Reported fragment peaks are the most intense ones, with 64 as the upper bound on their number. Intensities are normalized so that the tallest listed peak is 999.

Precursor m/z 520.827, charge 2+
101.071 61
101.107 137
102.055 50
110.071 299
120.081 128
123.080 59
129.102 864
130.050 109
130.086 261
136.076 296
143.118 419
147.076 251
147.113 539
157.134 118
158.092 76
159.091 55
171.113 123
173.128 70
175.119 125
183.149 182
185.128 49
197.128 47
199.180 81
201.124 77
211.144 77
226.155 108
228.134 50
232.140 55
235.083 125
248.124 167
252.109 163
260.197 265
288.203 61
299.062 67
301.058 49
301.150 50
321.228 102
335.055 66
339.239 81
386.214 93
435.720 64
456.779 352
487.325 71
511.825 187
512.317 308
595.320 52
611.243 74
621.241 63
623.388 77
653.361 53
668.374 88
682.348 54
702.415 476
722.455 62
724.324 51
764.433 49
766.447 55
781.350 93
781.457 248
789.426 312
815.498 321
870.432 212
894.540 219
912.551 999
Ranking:
#1 KPISQGGLLK (prob. 0.99)
Mods: none; Molecular formula: C47H85N13O13; Explained intensity: 64%; Backbone bonds with an ion: 7 of 9; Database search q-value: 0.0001; Measured neutral mass: 1039.639 Da; Order not fixed by the main ion series: S4-Q5
Ions assigned:
101.071 61 immonium Q
101.107 137 a1
102.055 50 ?
110.071 299 ?
120.081 128 ?
123.080 59 ?
129.102 864 y1-18
130.050 109 ?
130.086 261 y1-17
136.076 296 ?
143.118 419 int GL-28
147.076 251 ?
147.113 539 y1
157.134 118 ?
158.092 76 ?
159.091 55 ?
171.113 123 int GL
173.128 70 int IS-28
175.119 125 ?
183.149 182 int PI-28
185.128 49 ?
197.128 47 ?
199.180 81 ?
201.124 77 int IS
211.144 77 int PI
226.155 108 b2
228.134 50 int GGL
232.140 55 ?
235.083 125 ?
248.124 167 ?
252.109 163 ?
260.197 265 y2
288.203 61 ?
299.062 67 ?
301.058 49 ?
301.150 50 ?
321.228 102 b3-18
335.055 66 ?
339.239 81 b3
386.214 93 ?
435.720 64 ?
456.779 352 y9^2
487.325 71 y5
511.825 187 precursor-18^2
512.317 308 precursor-17^2
595.320 52 ?
611.243 74 ?
621.241 63 ?
623.388 77 ?
653.361 53 ?
668.374 88 b7
682.348 54 ?
702.415 476 y7
722.455 62 ?
724.324 51 ?
764.433 49 b8-17
766.447 55 ?
781.350 93 ?
781.457 248 b8
789.426 312 ?
815.498 321 y8
870.432 212 ?
894.540 219 b9
912.551 999 y9

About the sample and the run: The proteins had been digested by trypsin. The instrument in this experiment was Orbitrap Exploris 480; ions were fragmented by HCD.